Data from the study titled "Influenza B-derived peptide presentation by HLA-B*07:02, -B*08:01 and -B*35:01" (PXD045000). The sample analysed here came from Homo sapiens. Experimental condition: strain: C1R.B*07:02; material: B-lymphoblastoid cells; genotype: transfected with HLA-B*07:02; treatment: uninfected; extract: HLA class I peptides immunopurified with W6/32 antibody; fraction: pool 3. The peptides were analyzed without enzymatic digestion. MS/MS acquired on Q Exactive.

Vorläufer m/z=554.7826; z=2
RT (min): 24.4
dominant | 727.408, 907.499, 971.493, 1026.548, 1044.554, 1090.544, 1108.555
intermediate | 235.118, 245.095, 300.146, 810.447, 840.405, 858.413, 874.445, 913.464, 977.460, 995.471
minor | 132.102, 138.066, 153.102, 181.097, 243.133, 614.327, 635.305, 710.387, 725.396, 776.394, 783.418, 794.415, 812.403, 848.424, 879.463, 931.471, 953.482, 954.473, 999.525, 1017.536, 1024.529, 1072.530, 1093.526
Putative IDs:
1. HPM(ox)PRVNEI (99%)
PTMs: oxidation on M3 | Monoisotopic mass: 1107.5495 Da | Precursor error: +1.0 ppm | Intensity explained: 60% | Cleavages seen: 6 of 8 | Species: Homo sapiens | Neutral mass: 1107.551 Da
Explained peaks:
y1 132.102
b2 235.118
y2-18 243.133
b5 635.305
y6-17 710.387
y6 727.408
y7-64 810.447
b7 848.424
y7 874.445
y8-64 907.499
b8-64 913.464
y8-18 953.482
y8-17 954.473
y8 971.493
b8 977.460
prec 1108.555